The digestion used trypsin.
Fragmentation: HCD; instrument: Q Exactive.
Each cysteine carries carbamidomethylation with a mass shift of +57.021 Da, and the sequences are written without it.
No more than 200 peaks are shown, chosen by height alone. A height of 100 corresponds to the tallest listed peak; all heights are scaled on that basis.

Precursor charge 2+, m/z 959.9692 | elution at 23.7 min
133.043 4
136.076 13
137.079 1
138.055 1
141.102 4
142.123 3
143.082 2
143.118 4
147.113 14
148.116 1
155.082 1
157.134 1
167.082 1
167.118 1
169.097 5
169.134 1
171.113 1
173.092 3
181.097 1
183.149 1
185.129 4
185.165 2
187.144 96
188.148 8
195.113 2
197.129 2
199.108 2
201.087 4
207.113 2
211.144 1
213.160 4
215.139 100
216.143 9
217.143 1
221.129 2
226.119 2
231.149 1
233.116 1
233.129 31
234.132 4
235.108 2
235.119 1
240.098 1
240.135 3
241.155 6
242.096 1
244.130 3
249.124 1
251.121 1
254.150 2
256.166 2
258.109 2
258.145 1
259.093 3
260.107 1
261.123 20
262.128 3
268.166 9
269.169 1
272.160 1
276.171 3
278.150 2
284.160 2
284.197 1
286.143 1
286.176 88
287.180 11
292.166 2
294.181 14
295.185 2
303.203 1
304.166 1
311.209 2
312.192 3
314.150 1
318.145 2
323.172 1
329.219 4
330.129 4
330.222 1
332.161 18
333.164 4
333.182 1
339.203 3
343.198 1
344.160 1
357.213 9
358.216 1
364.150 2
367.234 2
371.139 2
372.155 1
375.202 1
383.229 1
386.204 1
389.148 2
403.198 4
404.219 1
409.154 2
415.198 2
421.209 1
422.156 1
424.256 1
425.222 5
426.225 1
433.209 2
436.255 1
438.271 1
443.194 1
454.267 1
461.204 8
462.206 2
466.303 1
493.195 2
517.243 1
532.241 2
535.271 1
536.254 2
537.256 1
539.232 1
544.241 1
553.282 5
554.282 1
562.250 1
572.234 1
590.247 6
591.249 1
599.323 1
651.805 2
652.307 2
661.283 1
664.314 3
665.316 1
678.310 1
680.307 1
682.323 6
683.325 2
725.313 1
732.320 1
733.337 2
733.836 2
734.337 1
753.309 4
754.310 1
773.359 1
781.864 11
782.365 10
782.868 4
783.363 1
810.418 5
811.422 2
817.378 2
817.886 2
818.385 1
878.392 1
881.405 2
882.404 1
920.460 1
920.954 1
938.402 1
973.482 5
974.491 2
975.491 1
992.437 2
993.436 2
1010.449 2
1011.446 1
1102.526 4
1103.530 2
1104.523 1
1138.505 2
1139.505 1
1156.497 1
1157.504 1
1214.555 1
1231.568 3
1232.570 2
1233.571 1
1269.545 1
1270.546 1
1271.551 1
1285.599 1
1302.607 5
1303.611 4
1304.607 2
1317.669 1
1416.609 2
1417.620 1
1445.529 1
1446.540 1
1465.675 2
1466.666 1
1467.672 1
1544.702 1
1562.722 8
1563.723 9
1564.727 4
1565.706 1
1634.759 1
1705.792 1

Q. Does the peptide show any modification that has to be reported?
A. Nope.

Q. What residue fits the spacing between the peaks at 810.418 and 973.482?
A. gap=163.064; residue=tyrosine (Y); residue mass=163.063

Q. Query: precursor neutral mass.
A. It comes to 1917.924 Da, via (m/z − 1.00728) × 2.

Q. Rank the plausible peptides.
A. TLAAPYAEEYKEQMFK
Confidence in the match: 0.99
Other possibilities: none

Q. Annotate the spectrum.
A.
136.076 → immonium Y
137.079 → immonium Y 13C
141.102 → AP-CO internal
143.082 → AA internal
147.113 → y1
148.116 → y1 13C
157.134 → LA-CO internal
169.097 → AP internal
173.092 → AE-CO internal
185.129 → LA internal
187.144 → a2
188.148 → a2 13C
197.129 → b2-H2O
201.087 → AE internal
207.113 → YA-CO internal
215.139 → b2
216.143 → b2 13C
233.129 → PY-CO internal
234.132 → PY-CO internal 13C
235.108 → YA internal
240.098 → EQ-H2O internal
240.135 → AAP internal
256.166 → LAA internal
258.109 → EQ internal
258.145 → KE internal
259.093 → EE internal
260.107 → QM internal
261.123 → PY internal
262.128 → PY internal 13C
268.166 → b3-H2O
269.169 → b3-H2O 13C
276.171 → y2-H2O
286.176 → b3
287.180 → b3 13C
292.166 → YK internal
294.181 → y2
295.185 → y2 13C
329.219 → a4
330.129 → AEE internal
330.222 → a4 13C
332.161 → APY internal
333.164 → APY internal 13C
339.203 → b4-H2O
357.213 → b4
358.216 → b4 13C
364.150 → YAE internal
371.139 → EQM-H2O internal
386.204 → KEQ internal
389.148 → EQM internal
403.198 → AAPY internal
421.209 → EYK internal
422.156 → EEY internal
425.222 → y3
426.225 → y3 13C
436.255 → b5-H2O
454.267 → b5
461.204 → PYAE internal
462.206 → PYAE internal 13C
493.195 → YAEE internal
517.243 → KEQM internal
535.271 → y4-H2O
536.254 → y4-NH3
537.256 → y4-NH3 13C
553.282 → y4
554.282 → y4 13C
590.247 → PYAEE internal
591.249 → PYAEE internal 13C
599.323 → b6-H2O
651.805 → y10++
652.307 → y10++ 13C
664.314 → y5-H2O
665.316 → y5-H2O 13C
682.323 → y5
683.325 → y5 13C
733.337 → y11++
733.836 → y11++ 13C
734.337 → y11++ 13C2
753.309 → PYAEEY internal
754.310 → PYAEEY internal 13C
781.864 → y12++
782.365 → y12++ 13C
782.868 → y12++ 13C2
783.363 → y12++ 13C3
810.418 → y6
811.422 → y6 13C
817.378 → y13++
817.886 → y13++ 13C
818.385 → y13++ 13C2
973.482 → y7
974.491 → y7 13C
975.491 → y7 13C2
1102.526 → y8
1103.530 → y8 13C
1231.568 → y9
1232.570 → y9 13C
1233.571 → y9 13C2
1302.607 → y10
1303.611 → y10 13C
1304.607 → y10 13C2
1465.675 → y11
1544.702 → y12-H2O
1562.722 → y12
1563.723 → y12 13C
1564.727 → y12 13C2

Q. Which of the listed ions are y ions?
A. y1, y2, y3, y4, y5, y6, y7, y8, y9, y10, y11, y12 and y13.

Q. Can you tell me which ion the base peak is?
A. It is b2 at m/z 215.139: the first 2 residues (TL), charge 1+.

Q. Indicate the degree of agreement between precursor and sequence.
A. Since the calculated m/z is 959.9664, the error works out to +2.9 ppm.

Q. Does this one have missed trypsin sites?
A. After K11; 1 in total.